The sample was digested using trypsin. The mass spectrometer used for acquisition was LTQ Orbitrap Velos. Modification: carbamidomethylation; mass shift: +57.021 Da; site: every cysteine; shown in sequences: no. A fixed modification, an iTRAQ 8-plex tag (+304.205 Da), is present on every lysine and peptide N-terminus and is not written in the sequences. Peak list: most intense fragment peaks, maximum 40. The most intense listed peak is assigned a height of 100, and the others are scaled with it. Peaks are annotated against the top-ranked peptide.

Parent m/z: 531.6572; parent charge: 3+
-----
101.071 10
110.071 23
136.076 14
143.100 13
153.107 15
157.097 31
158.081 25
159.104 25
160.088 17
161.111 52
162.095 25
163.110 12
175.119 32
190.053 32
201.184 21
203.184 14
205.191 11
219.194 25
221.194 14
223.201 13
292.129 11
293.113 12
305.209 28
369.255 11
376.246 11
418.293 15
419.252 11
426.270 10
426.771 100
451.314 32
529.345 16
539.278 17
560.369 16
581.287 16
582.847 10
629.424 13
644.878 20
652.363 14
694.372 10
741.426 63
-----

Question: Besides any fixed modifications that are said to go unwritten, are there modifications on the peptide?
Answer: Negative.

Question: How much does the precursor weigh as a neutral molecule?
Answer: Subtract 1.00728 from the m/z and multiply the result by 3: 1591.950 Da.

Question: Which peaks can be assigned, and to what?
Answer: 175.12 -> y1 +R; 529.35 -> y4 +LLQ; 741.43 -> y6 +PD; 369.26 -> b1++ +K; 426.77 -> b2++ +D; 101.07 -> imm(Q)

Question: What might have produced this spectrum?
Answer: KDPDLLQR (95%)

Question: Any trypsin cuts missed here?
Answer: 1; cleavage was missed after K1.